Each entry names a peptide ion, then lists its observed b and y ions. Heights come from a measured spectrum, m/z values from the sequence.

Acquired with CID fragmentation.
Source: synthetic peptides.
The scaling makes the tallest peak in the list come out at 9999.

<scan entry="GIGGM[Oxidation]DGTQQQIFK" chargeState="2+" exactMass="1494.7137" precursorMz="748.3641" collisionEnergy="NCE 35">
<productMz>285.156 294.181 407.265 432.191 532.772 535.324 547.218 604.240 606.290 634.801 663.382 705.287 719.853 791.441 833.346 892.489 949.510 961.404 1064.537 1089.463 1202.547 1211.573 1268.594 1325.615 1349.615</productMz>
<RelativeIntensity>100 2800 1500 300 100 2199 1300 200 1100 1899 9999 800 1800 2500 700 1200 5097 800 3200 1000 2800 500 200 800 1600</RelativeIntensity>
<ann>"b4" "y2" "y3" "b5" "y9 2+" "y4" "b6" "b7" "y10 2+" "y11 2+" "y5" "b8" "y13 2+" "y6" "b9" "y7" "y8" "b10" "y9" "b11" "b12" "y10" "y11" "y12" "b13"</ann>
</scan>

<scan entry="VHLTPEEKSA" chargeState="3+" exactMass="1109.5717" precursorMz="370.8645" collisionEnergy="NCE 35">
<productMz>226.137 237.135 274.663 305.182 330.664 339.184 350.219 381.187 403.706 434.225 451.266 467.753 506.259 511.269 563.267 660.320 677.362</productMz>
<RelativeIntensity>682 454 1136 909 6816 9999 2500 1363 909 9091 7045 227 227 1590 1590 454 227</RelativeIntensity>
<ann>"b4 2+" "b2" "b5 2+" "y3" "y6 2+" "b6 2+" "b3" "y7 2+" "b7 2+" "y4" "b4" "b8 2+" "y9 2+" "b9 2+" "y5" "y6" "b6"</ann>
</scan>

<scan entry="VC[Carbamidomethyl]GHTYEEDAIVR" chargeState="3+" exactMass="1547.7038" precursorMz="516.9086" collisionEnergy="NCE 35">
<productMz>175.119 227.597 229.658 260.106 274.187 278.121 287.171 351.693 359.652 387.271 416.214 424.174 454.187 458.309 488.695 497.746 546.209 548.269 555.234 573.336 581.727 616.799 638.269 645.310 687.803 702.378 718.298 725.325 831.421 847.340 976.383 994.484 1091.410 1095.532 1162.447</productMz>
<RelativeIntensity>600 100 100 1000 3100 300 300 400 900 4399 200 2700 800 4199 4099 800 3501 500 600 5800 1800 400 800 4399 200 3200 1000 9999 2099 1300 500 300 200 200 300</RelativeIntensity>
<ann>"y1" "b4 2+" "y4 2+" "b2" "y2" "b5 2+" "y5 2+" "y6 2+" "b6 2+" "y3" "y7 2+" "b7 2+" "b4" "y4" "b8 2+" "y8 2+" "b9 2+" "y9 2+" "b5" "y5" "b10 2+" "y10 2+" "b11 2+" "y11 2+" "b12 2+" "y6" "b6" "y12 2+" "y7" "b7" "b8" "y8" "b9" "y9" "b10"</ann>
</scan>

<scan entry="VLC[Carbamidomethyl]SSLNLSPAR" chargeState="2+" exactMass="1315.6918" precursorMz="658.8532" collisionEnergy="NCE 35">
<productMz>213.160 343.209 373.190 429.246 430.241 460.222 543.325 547.254 552.777 609.319 770.452 774.381 857.484 887.466 944.516 974.498 1104.547 1142.587</productMz>
<RelativeIntensity>400 5698 1300 100 9999 400 2300 600 5898 1000 1800 800 1600 4499 3300 2400 2600 300</RelativeIntensity>
<ann>"b2" "y3" "b3" "y8 2+" "y4" "b4" "y5" "b5" "y10 2+" "y11 2+" "y7" "b7" "y8" "b8" "y9" "b9" "y10" "b11"</ann>
</scan>

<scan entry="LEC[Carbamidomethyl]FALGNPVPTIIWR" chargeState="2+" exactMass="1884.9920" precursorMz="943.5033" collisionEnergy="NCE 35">
<productMz>361.198 403.165 474.282 550.233 576.830 587.366 621.270 688.414 734.354 785.467 791.376 822.440 884.535 905.419 981.588 1002.471 1095.631 1101.540 1152.652 1265.736 1299.640 1336.774 1412.724 1483.842 1525.808 1711.888</productMz>
<RelativeIntensity>800 200 1899 100 200 500 700 200 1500 8900 800 700 400 2099 9999 200 2099 3300 4799 1400 200 500 900 200 600 200</RelativeIntensity>
<ann>"y2" "b3" "y3" "b4" "y10 2+" "y4" "b5" "y5" "b6" "y6" "b7" "y14 2+" "y7" "b8" "y8" "b9" "y9" "b10" "y10" "y11" "b12" "y12" "b13" "y13" "b14" "b15"</ann>
</scan>

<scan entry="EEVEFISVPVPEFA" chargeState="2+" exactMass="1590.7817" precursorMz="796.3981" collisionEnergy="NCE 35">
<productMz>358.161 463.219 487.203 634.272 659.340 747.356 758.408 834.388 845.440 933.456 958.524 1030.509 1105.593 1129.578 1355.673</productMz>
<RelativeIntensity>100 3300 400 800 9999 5497 2600 1700 6000 5800 1400 100 700 2600 400</RelativeIntensity>
<ann>"b3" "y4" "b4" "b5" "y6" "b6" "y7" "b7" "y8" "b8" "y9" "b9" "y10" "b10" "b12"</ann>
</scan>

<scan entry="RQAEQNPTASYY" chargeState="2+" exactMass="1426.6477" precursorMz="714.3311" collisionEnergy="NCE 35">
<productMz>285.167 345.145 356.204 432.177 463.228 485.247 498.746 503.214 542.263 604.261 613.305 623.794 701.314 727.348 815.357 824.401 925.449 943.416 996.486 1072.458 1083.518 1143.495 1246.581</productMz>
<RelativeIntensity>139 3193 278 2361 278 1111 1111 695 2500 139 1944 7363 4028 5971 972 278 2084 417 9999 278 5136 139 278</RelativeIntensity>
<ann>"b2" "y2" "b3" "y3" "b8 2+" "b4" "b9 2+" "y4" "b10 2+" "y5" "b5" "b11 2+" "y6" "b6" "y7" "b7" "b8" "y8" "b9" "y9" "b10" "y10" "b11"</ann>
</scan>

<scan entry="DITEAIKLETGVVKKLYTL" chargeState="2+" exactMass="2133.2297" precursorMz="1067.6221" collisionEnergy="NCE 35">
<productMz>396.213 459.209 509.297 530.246 557.803 586.314 625.871 635.848 637.392 643.330 685.382 746.461 765.487 771.425 803.003 813.477 838.521 864.555 870.019 884.509 903.043 951.551 953.567 963.624 1002.075 1010.109 1013.551 1020.645 1114.599 1121.693 1171.620 1250.735 1270.689 1363.820 1369.757 1491.915 1497.852 1604.999 1625.947 1676.036</productMz>
<RelativeIntensity>100 300 100 1300 400 200 300 300 1200 1100 200 500 1400 500 300 1800 700 1300 5097 1600 400 9999 1200 400 7900 2500 1500 900 500 1400 300 1400 700 2199 1400 1300 900 300 300 300</RelativeIntensity>
<ann>"y3" "b4" "y4" "b5" "b10 2+" "b11 2+" "y11 2+" "b12 2+" "y5" "b6" "b13 2+" "y13 2+" "y6" "b7" "y14 2+" "b15 2+" "y15 2+" "y7" "b16 2+" "b8" "y16 2+" "b17 2+" "y17 2+" "y8" "b18 2+" "y18 2+" "b9" "y9" "b10" "y10" "b11" "y11" "b12" "y12" "b13" "y13" "b14" "y14" "b15" "y15"</ann>
</scan>

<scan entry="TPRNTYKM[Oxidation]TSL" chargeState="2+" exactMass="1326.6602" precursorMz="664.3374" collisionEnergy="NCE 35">
<productMz>355.209 431.233 467.217 469.252 504.750 555.274 565.287 570.299 595.312 598.790 613.814 733.363 758.375 861.458 1008.493</productMz>
<RelativeIntensity>1053 1053 1578 526 2106 4211 2106 1578 2106 8422 2106 5263 526 9999 1578</RelativeIntensity>
<ann>"b3" "b7 2+" "y4" "b4" "b8 2+" "b9 2+" "y9 2+" "b5" "y5" "b10 2+" "y10 2+" "b6" "y6" "b7" "b8"</ann>
</scan>

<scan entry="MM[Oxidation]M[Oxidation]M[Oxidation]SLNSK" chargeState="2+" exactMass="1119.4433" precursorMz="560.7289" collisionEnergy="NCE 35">
<productMz>234.145 279.083 348.188 421.691 426.119 461.272 495.209 548.304 573.154 660.186 695.339 773.270 842.375 887.313 974.345 989.410</productMz>
<RelativeIntensity>1999 3000 2888 889 1000 1333 7553 2778 555 444 2333 1777 9999 1777 889 889</RelativeIntensity>
<ann>"y2" "b2" "y3" "y7 2+" "b3" "y4" "y8 2+" "y5" "b4" "b5" "y6" "b6" "y7" "b7" "b8" "y8"</ann>
</scan>

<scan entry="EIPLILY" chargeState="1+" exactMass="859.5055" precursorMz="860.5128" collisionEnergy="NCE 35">
<productMz>340.187 408.249 453.271 566.355 618.386 679.439</productMz>
<RelativeIntensity>300 300 1300 7001 9999 9799</RelativeIntensity>
<ann>"b3" "y3" "b4" "b5" "y5" "b6"</ann>
</scan>

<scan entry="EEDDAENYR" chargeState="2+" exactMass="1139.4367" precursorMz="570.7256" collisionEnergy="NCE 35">
<productMz>175.119 259.092 338.182 441.683 452.225 489.146 506.204 560.183 581.268 652.305 689.226 767.332 803.269 882.359 966.332</productMz>
<RelativeIntensity>800 400 5297 1500 9999 100 200 400 9398 4599 300 2099 200 2500 100</RelativeIntensity>
<ann>"y1" "b2" "y2" "y7 2+" "y3" "b4" "y8 2+" "b5" "y4" "y5" "b6" "y6" "b7" "y7" "b8"</ann>
</scan>

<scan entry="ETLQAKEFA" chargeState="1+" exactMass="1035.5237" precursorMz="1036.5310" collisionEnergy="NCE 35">
<productMz>472.240 494.261 543.277 565.298 671.372 693.357 800.415 806.441 907.488 947.483</productMz>
<RelativeIntensity>400 1800 1300 1400 1600 500 6801 800 1400 9999</RelativeIntensity>
<ann>"b4" "y4" "b5" "y5" "b6" "y6" "b7" "y7" "y8" "b8"</ann>
</scan>

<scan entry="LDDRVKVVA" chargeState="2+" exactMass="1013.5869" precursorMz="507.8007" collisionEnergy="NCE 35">
<productMz>189.123 229.118 288.192 300.161 336.232 344.145 364.208 393.745 413.743 416.287 451.259 463.277 500.246 599.315 671.456 727.410 786.483 826.478</productMz>
<RelativeIntensity>600 200 100 300 700 100 200 9999 2800 200 400 9799 200 600 200 1899 100 1899</RelativeIntensity>
<ann>"y2" "b2" "y3" "b5 2+" "y6 2+" "b3" "b6 2+" "y7 2+" "b7 2+" "y4" "y8 2+" "b8 2+" "b4" "b5" "y6" "b6" "y7" "b7"</ann>
</scan>